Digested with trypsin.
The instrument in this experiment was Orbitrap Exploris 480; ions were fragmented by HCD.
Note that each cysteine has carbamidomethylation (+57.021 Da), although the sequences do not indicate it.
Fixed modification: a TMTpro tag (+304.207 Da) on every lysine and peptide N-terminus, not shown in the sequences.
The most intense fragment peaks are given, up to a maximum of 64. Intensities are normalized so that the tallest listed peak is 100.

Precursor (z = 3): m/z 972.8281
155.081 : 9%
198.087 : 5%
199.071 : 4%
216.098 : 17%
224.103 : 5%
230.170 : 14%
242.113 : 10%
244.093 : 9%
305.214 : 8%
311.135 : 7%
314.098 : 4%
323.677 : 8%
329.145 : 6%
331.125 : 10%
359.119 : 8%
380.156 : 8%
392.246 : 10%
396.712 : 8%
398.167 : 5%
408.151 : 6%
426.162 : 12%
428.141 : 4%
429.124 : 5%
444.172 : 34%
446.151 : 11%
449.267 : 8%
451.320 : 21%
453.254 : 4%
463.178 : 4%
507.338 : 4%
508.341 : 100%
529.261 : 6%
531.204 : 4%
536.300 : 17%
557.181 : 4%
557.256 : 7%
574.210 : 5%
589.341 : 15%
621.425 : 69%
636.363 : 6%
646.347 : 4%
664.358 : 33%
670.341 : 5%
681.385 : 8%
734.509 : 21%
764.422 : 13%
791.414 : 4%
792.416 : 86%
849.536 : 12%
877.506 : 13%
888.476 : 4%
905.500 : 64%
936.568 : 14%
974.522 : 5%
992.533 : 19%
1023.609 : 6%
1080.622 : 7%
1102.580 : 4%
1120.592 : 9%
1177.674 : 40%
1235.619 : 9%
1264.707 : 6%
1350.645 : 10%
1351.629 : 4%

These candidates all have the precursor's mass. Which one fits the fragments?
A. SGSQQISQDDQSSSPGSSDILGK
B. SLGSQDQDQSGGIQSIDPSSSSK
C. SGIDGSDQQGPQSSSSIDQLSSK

Option: A; peptide: SGSQQISQDDQSSSPGSSDILGK. Number of matched b and y ions: 21 for A, 3 for B and 3 for C.

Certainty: firm
Fragment annotation: 508.341 (y2); 792.416 (b5); 621.425 (y3); 905.500 (b6); 1177.674 (y9); 444.172 (PGSSD internal); 664.358 (b4); 451.320 (y1); 734.509 (y4); 992.533 (b7); 216.098 (SQ internal); 536.300 (b3); 589.341 (y9^2); 936.568 (y6); 764.422 (a5); 877.506 (a6); 849.536 (y5); 446.151 (SQDD internal); 242.113 (SPG internal); 331.125 (SQD internal); 392.246 (b1); 1350.645 (b10); 155.081 (PG internal); 244.093 (QD internal); 1235.619 (b9); 1120.592 (b8); 359.119 (QDD internal); 449.267 (b2); 305.214 (cleaved tag); 1080.622 (y8); 557.256 (PGSSDI internal); 1023.609 (y7); 636.363 (a4); 329.145 (SSPG internal); 1264.707 (y10); 974.522 (b7-H2O); 198.087 (SQ-H2O internal); 224.103 (SPG-H2O internal); 1102.580 (b8-H2O); 888.476 (b6-NH3); 646.347 (b4-H2O)